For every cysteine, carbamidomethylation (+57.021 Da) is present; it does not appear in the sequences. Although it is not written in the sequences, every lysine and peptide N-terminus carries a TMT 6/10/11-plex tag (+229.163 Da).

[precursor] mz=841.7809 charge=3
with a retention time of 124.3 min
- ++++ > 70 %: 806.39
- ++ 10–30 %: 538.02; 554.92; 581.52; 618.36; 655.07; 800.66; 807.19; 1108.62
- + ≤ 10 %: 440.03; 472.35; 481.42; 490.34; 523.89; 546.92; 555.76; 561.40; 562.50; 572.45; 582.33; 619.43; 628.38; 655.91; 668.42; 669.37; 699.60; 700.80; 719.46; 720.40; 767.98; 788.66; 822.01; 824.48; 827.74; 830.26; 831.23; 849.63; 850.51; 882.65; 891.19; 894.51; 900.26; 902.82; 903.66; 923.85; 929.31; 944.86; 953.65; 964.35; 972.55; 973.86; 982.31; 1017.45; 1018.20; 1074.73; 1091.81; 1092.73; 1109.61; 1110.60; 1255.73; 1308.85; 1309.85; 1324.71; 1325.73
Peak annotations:
- 806.39: y12-H2O++
- 581.52: b3
- 1108.62: y8
- 618.36: y4
- 554.92: b8++ or y8++
- 490.34: y2
- 719.46: y5
- 1109.61: y8 13C
- 619.43: y4 13C
- 628.38: y9++
- 882.65: y6
- 668.42: b4
- 720.40: y5 13C
- 894.51: b6
- 1255.73: y9
- 953.65: b14++
- 1074.73: b17++
- 561.40: y3
- 472.35: y2-H2O
- 582.33: b3 13C
- 669.37: b4 13C
Ranked matches:
* ITHSP[Oxidation]LTICFPEYTGANK (confidence 65%)
* ITH[Oxidation]SPLTICFPEYTGANK (confidence 5%)
* something unlisted (confidence 30%)
Observed mass: 2522.321 Da

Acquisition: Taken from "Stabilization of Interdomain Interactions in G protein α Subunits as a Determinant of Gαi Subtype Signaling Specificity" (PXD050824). The specimen is from Homo sapiens. The sample was digested using trypsin. Spectra from Orbitrap Fusion, fragmentation method CID. Fragment masses are of low resolution, good to about 0.5 m/z.